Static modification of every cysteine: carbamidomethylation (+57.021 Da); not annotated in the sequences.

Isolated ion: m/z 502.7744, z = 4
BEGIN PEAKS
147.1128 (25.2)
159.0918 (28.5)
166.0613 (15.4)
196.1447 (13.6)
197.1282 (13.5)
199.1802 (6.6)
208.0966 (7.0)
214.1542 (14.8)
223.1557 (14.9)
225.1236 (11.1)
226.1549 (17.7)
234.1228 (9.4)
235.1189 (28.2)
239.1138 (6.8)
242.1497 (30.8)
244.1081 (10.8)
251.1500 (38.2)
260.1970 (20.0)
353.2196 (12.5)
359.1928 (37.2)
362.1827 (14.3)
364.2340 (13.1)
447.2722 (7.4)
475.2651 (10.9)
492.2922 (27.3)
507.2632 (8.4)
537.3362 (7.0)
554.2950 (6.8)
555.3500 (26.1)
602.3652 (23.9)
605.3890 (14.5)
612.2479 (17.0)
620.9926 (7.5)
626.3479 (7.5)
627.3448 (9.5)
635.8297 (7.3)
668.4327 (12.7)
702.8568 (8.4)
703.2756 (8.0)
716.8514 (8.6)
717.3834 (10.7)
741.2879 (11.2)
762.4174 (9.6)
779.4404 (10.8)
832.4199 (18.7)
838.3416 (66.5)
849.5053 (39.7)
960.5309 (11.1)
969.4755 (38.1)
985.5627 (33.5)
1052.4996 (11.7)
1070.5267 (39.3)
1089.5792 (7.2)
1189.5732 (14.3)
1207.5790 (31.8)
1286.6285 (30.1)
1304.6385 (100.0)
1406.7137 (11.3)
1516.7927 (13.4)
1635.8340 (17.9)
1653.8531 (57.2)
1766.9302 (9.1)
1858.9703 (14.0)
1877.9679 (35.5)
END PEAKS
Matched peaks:
- 147.1128: y1
- 260.1970: y2
- 602.3652: y5
- 832.4199: y7
- 969.4755: y8
- 1070.5267: y9
- 1207.5790: y10
- 1304.6385: y11
- 1516.7927: y13
- 1653.8531: y14
- 1766.9302: y15
- 242.1497: b2
- 492.2922: b4
- 1406.7137: b12
- 1189.5732: y10-18
- 1286.6285: y11-18
- 1635.8340: y14-18
- 1877.9679: y16-17
- 225.1236: b2-17
- 475.2651: b4-17
- 214.1542: a2
- 197.1282: internal-VP
- 223.1557: internal-IH-28
- 235.1189: internal-PH
- 239.1138: internal-HT
- 244.1081: internal-GW
- 251.1500: internal-IH
- 364.2340: internal-IHI
- 447.2722: internal-HIVP
- 703.2756: internal-PHTHDD
- 159.0918: immonium W
Best hit: LQIHIVPHTHDDVGWLK (near certain)
Molecular formula: C93H142N26O24; Theoretical neutral mass: 2007.0690 Da; Precursor error: -0.3 ppm; Share of listed intensity explained: 60%; Bond coverage: 11 of 16; Precursor neutral mass: 2007.068 Da; Order not shown by the fragments: L1-Q2, I5-V6, V13-W15

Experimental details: The sample was taken from Nematostella vectensis. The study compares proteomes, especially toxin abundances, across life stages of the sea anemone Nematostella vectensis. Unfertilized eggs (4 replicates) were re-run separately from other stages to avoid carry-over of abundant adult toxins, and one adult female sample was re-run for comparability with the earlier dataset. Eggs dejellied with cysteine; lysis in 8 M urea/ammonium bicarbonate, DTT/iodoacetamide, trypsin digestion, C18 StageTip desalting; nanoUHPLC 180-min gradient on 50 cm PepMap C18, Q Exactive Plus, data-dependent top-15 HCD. Protease: trypsin. The peak lists were processed by MaxQuant, which moves fragments of known charge to their 1+ m/z.